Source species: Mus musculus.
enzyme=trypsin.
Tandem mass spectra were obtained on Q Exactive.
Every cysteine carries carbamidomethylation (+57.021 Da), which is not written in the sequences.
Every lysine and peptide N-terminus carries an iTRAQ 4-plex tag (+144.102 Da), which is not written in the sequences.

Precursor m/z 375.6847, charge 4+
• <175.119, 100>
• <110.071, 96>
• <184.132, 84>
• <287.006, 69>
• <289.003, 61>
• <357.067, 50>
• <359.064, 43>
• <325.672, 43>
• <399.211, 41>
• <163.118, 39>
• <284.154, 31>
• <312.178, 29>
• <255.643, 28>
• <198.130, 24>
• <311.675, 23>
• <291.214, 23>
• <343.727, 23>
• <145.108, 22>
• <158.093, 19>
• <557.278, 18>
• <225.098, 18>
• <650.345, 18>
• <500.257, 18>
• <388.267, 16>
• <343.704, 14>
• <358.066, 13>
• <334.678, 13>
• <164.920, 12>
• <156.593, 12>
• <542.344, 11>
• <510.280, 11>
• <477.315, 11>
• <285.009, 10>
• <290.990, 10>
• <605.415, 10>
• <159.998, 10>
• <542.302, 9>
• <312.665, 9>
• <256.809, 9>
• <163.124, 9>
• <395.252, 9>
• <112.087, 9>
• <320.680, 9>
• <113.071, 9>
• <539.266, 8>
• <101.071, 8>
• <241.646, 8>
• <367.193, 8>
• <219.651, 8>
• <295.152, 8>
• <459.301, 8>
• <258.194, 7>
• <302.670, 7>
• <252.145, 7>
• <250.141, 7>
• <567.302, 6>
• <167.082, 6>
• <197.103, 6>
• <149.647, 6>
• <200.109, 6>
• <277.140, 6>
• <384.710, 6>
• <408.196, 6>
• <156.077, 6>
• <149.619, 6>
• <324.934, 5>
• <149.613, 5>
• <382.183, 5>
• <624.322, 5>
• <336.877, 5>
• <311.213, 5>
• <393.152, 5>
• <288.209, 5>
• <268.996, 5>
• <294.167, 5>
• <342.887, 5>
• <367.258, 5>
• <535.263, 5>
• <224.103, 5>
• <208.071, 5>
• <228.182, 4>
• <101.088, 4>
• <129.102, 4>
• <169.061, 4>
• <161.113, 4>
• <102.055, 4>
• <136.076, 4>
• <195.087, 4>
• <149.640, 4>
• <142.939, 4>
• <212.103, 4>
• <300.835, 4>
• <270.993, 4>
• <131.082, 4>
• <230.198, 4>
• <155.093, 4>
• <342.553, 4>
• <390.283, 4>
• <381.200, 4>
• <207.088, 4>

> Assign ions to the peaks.
y1 (175.119), y2 (312.178), y2(2+) (156.593), y3 (399.211), y3(2+) (200.109), y4 (500.257), y5 (557.278), b1 (258.194), b2 (395.252), b2(2+) (198.130), b3 (510.280), b3(2+) (255.643), b4 (567.302), b4(2+) (284.154), b5(2+) (334.678), b6(2+) (408.196), y1-NH3 (158.093), y2-H2O (294.167), y2-NH3 (295.152), y3-H2O (381.200), y3-NH3 (382.183), y5-H2O (539.266), b5-H2O (650.345), b5-H2O(2+) (325.672), a1 (230.198), a2 (367.258), imm. Q (101.071), imm. H (110.071), imm. R-NH3 (112.087), tag ion (145.108)

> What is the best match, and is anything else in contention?
* LHDGTM[+15.9949]QGTSHR (secure)

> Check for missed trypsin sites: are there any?
Zero.

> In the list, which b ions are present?
b1, b2, b3, b4, b5 and b6.

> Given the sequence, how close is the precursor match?
+1.9 ppm, based on a calculated m/z of 375.6840.